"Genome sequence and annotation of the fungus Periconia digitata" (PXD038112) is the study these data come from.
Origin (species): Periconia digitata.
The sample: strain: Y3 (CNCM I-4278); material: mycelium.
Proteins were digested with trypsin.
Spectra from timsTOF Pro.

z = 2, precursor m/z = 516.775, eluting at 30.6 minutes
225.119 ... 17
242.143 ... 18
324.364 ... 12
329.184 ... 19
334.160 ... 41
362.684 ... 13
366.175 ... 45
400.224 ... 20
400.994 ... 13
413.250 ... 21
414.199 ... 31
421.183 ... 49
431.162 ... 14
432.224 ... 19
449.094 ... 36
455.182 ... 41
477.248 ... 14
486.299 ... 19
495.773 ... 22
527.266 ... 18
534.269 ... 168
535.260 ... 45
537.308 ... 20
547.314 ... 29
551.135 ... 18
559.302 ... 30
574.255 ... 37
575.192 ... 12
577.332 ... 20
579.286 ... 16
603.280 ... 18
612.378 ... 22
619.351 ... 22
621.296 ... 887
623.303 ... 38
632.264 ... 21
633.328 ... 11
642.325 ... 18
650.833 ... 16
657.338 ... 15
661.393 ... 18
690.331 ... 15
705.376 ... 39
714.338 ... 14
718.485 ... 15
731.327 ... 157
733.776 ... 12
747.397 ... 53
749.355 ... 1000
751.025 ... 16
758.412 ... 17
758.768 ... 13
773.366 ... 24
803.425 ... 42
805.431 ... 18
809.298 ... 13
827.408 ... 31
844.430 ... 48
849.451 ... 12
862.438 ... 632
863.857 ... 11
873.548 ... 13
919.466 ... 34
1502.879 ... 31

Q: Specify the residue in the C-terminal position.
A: Arginine, R.

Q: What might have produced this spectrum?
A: GIIQSIMDR (0.99)

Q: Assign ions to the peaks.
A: 366.175 is y6-H2O++ | 421.183 is y3 | 534.269 is y4 | 621.296 is y5 | 749.355 is y6 | 844.430 is y7-H2O | 862.438 is y7